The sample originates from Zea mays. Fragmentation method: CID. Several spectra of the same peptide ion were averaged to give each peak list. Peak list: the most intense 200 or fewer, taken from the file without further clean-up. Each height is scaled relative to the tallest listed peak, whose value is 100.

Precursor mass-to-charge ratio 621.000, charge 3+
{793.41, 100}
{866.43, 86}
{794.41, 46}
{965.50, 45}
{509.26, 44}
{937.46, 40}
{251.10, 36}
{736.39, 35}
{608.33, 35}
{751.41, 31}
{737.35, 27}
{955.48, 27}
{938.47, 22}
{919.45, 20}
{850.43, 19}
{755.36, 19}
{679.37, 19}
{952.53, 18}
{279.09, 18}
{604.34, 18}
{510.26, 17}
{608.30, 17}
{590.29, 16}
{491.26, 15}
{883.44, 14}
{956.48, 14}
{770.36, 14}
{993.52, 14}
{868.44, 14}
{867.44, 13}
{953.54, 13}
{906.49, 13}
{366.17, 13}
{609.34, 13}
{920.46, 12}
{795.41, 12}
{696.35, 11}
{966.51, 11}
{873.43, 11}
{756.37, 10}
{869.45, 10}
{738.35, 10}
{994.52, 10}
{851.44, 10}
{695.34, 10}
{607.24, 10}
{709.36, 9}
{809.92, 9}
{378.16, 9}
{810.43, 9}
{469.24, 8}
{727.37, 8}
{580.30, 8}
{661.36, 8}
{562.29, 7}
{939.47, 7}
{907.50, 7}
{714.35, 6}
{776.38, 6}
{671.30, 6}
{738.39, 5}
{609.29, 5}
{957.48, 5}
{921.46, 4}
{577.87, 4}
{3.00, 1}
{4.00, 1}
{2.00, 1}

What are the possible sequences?
1. EILDHFLSLGGAVSQFK, high, 99%

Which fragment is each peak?
internal LDH at 366.17, b8-H2O++ at 469.24, y4-H2O at 491.26, y4 at 509.26, y4 iso1 at 510.26, a5 at 580.30, b5-H2O at 590.29, b5 at 608.30, y5 at 608.33, b5 iso1 at 609.29, y5 iso1 at 609.34, y6-H2O at 661.36, y6 at 679.37, a6 at 727.37, y7 at 736.39, b6-H2O at 737.35, b6-H2O iso1 at 738.35, b6 at 755.36, b6 iso1 at 756.37, y8-NH3 at 776.38, y8 at 793.41, y8 iso1 at 794.41, y8 iso2 at 795.41, y15++ at 809.92, y15++ iso1 at 810.43, b7-H2O at 850.43, b7-H2O iso1 at 851.44, b7 at 868.44, b7 iso1 at 869.45, y9 at 906.49, y9 iso1 at 907.50, b8-H2O at 937.46, b8-H2O iso1 at 938.47, b8-H2O iso2 at 939.47, b8 at 955.48, b8 iso1 at 956.48, b8 iso2 at 957.48, y10 at 993.52, y10 iso1 at 994.52

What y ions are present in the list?
y4, y5, y6, y7, y8, y9, y10 and y15.

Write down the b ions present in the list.
b5, b6, b7 and b8.

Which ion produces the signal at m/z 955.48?
The ion b8 accounts for m/z 955.48: the first 8 residues (EILDHFLS), charge 1+.